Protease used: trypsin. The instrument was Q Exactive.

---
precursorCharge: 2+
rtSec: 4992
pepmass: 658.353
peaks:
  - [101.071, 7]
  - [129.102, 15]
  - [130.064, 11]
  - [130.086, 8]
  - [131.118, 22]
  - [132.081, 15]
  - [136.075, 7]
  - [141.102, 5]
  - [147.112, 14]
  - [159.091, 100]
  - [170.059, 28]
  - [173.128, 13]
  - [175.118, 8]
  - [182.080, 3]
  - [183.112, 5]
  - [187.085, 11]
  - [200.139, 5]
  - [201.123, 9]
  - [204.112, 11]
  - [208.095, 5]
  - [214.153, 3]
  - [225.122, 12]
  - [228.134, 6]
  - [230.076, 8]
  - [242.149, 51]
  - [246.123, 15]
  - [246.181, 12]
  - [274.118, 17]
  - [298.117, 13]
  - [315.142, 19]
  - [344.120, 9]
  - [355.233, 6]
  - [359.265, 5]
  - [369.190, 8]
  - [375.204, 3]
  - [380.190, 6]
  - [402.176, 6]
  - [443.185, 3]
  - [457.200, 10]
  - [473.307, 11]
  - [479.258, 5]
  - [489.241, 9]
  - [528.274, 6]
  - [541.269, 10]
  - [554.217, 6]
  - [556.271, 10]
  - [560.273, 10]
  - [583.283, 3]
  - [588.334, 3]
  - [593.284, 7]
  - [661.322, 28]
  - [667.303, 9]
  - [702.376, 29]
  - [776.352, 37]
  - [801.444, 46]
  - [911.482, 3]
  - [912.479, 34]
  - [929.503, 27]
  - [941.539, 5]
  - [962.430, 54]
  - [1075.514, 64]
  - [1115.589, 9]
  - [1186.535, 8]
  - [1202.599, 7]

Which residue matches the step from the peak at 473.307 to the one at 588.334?
With a residue mass of 115.027, aspartate (D) matches the gap of 115.027.

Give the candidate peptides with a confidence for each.
1) LSWQVNDNIVK (99%)

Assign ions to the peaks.
- 159.091: W immonium
- 801.444: y7
- 912.479: y8-NH3
- 702.376: y6
- 929.503: y8
- 129.102: y1-H2O
- 147.112: y1
- 173.128: a2
- 246.181: y2
- 473.307: y4
- 457.200: internal QVND
- 201.123: b2
- 344.120: internal NDN
- 1115.589: y9
- 130.086: y1-NH3
- 369.190: b3-H2O
- 101.071: Q immonium
- 402.176: internal SWQ
- 183.112: b2-H2O
- 359.265: y3
- 588.334: y5
- 443.185: internal VNDN
Probable co-eluting peptide: LQLWDTAGQER, 2+, precursor 658.83. Ions: y1 175.118, b2 242.149, b3 355.233, y4 489.241, y6 661.322, y7 776.352, y8 962.430, y9 1075.514